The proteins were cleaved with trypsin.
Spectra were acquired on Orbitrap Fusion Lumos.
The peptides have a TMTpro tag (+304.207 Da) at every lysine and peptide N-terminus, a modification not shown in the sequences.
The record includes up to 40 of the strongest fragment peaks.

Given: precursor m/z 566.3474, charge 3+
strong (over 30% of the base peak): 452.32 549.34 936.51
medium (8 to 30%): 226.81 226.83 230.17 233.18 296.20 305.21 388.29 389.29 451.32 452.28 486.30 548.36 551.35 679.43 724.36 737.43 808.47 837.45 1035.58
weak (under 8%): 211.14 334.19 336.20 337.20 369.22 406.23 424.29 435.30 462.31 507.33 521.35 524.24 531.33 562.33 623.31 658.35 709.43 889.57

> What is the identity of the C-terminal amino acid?
Lysine, symbol K.

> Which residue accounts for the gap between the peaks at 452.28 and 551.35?
The two peaks differ by 99.07; this matches valine (V), residue mass 99.07.

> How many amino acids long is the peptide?
It contains 9 residues.

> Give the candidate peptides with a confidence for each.
FVWAPLIDK
Match probability: 0.99

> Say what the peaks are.
451.32: y1; 305.21: intact tag; 808.47: b4; 551.35: b2; 679.43: y3; 737.43: b3; 452.28: b1; 889.57: y5; 424.29: a1; 709.43: a3

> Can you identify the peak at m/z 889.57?
Peak at m/z 889.57, assigned y5: the last 5 residues (PLIDK), charge 1+.

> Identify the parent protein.
AmpG protein (Bd0333, Q6MQW9), residues 73 to 81.

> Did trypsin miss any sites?
None.